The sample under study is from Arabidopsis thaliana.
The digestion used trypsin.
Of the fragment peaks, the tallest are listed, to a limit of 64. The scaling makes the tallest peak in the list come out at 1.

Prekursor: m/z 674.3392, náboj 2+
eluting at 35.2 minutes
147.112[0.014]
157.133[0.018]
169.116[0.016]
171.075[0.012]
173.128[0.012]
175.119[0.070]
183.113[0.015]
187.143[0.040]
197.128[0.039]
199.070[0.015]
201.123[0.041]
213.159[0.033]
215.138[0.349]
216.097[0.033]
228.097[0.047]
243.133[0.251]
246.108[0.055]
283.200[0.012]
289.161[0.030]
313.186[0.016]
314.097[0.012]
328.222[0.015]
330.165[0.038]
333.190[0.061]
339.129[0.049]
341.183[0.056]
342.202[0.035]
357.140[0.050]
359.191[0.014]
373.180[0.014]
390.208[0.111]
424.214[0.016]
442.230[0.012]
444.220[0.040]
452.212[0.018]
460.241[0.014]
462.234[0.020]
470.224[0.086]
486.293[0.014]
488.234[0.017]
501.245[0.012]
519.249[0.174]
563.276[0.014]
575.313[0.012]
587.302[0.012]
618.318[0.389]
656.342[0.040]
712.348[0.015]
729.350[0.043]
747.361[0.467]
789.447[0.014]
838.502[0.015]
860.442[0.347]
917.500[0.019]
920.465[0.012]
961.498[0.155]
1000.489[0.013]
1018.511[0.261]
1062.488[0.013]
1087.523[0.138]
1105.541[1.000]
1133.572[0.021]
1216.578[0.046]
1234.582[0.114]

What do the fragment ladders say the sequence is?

The precursor, m/z 674.3392 with charge state 2+, has neutral mass 1346.664 Da.

y ions, from the C-terminus, starting at water plus a proton (19.018):
y1 175.119: +156.101 = R
y2 289.161: +114.042 = N
y3 390.208: +101.047 = T
y4 519.249: +129.041 = E
y5 618.318: +99.069 = V
y6 747.361: +129.043 = E
y7 860.442: +113.081 = L/I
y8 961.498: +101.056 = T
y9 1018.511: +57.013 = G
y10 1105.541: +87.030 = S
y11 1234.582: +129.041 = E
Last y ion to whole peptide (MH+): 113.09 = L/I

The b series is read from the N-terminus and starts from a proton (1.007):
b2 243.133: +242.126 = a gap consistent with E + L/I, or K + N
b3 330.165: +87.032 = S
b5 488.234: +158.069 = a gap consistent with A + S, or G + T

The peptide assignment is LESGTLEVETNR, for which the calculated mass is 1346.668 Da. The masses do not tell L from I, so that choice is not read from the ladders.

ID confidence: 99%
Ions assigned: 175.119 (y1), 215.138 (a2), 216.097 (internal-TN), 228.097 (internal-SGT-18), 243.133 (b2), 246.108 (internal-SGT), 289.161 (y2), 330.165 (b3), 342.202 (internal-LEV), 359.191 (internal-SGTL), 373.180 (y3-17), 390.208 (y3), 460.241 (a5), 470.224 (b5-18), 488.234 (b5), 519.249 (y4), 618.318 (y5), 712.348 (b7-18), 729.350 (y6-18), 747.361 (y6), 860.442 (y7), 961.498 (y8), 1018.511 (y9), 1087.523 (y10-18), 1105.541 (y10), 1216.578 (y11-18), 1234.582 (y11)